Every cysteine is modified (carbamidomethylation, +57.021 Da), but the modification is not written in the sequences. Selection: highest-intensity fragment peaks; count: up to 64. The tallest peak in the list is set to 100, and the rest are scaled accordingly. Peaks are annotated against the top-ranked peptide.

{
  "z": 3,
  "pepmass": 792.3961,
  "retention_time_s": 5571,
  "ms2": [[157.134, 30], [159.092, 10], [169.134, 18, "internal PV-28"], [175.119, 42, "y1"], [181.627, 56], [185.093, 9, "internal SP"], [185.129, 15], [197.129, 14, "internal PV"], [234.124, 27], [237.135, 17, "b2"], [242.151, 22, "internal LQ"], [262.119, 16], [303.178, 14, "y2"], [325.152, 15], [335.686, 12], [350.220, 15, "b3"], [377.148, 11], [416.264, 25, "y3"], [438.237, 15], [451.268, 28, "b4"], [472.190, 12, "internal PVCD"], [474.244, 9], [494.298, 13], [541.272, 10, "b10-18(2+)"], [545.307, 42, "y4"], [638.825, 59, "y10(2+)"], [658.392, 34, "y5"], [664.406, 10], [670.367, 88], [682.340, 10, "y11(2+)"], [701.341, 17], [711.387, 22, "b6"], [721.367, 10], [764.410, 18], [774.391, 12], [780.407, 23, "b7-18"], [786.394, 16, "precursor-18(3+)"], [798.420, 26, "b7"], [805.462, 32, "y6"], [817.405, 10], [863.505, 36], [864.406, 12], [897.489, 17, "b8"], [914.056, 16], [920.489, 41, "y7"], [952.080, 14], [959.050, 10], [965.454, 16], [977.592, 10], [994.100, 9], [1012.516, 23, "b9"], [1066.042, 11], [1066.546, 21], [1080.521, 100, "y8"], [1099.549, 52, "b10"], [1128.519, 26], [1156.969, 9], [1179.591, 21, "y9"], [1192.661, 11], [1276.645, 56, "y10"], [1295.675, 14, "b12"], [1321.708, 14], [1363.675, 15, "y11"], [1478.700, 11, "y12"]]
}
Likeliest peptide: VHLTPYSVDSPVCDFLELQR
Confidence: 99%
Modifications: only the fixed ones
Elemental formula: C106H163N27O33S
Calculated monoisotopic mass: 2374.1627 Da
Backbone bonds with an ion: 17 of 19
Neutral mass: 2374.166 Da
Order not shown by the fragments: V1-H2, P5-Y6

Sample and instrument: In terms of species, the sample is from Cricetulus griseus. Sample details: strain: CHO-K1GS (non-antibody producing); material: cell pellet; medium: CD FortiCHO with 4 mM L-glutamine; treatment: cycloheximide before harvest; dose: 100 µg/ml for 5 min; time: 96 h (exponential phase). Proteolytic enzyme: trypsin. Which instrument and fragmentation? Orbitrap Eclipse and HCD.